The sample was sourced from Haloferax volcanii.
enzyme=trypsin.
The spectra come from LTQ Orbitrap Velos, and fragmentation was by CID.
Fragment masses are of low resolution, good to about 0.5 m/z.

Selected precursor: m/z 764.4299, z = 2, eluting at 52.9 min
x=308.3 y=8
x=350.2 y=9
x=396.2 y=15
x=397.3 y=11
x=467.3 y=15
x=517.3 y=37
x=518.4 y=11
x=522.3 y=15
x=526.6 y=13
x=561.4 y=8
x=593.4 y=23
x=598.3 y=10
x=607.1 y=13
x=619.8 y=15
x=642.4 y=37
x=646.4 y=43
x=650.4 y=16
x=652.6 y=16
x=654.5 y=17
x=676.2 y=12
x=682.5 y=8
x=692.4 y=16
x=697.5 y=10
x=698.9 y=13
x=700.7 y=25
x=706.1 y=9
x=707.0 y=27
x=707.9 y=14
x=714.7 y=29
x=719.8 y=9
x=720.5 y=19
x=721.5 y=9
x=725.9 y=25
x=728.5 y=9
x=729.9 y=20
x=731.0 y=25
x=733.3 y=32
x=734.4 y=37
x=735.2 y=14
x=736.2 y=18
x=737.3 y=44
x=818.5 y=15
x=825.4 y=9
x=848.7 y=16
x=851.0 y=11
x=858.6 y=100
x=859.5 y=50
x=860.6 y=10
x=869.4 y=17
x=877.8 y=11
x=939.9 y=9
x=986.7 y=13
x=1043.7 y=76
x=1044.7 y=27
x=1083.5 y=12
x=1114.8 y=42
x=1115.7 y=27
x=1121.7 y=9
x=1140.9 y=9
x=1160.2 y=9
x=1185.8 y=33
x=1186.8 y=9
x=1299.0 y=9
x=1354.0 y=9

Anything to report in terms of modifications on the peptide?
None to report.

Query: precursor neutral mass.
Subtract 1.00728 from the m/z and multiply the result by 2: 1526.845 Da.

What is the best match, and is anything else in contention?
QTIAAGKVLEVNER
Probability correct: 99%

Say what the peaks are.
b4-H2O (396.2); b5-H2O (467.3); y4 (517.3); y4 iso1 (518.4); y11++ (593.4); y5 (646.4); b7-H2O (652.6); y13++ (700.7); y7 (858.6); y7 iso1 (859.5); y8 (986.7); y9 (1043.7); y9 iso1 (1044.7); y10 (1114.8); y10 iso1 (1115.7); y11 (1185.8); y11 iso1 (1186.8); y12 (1299.0)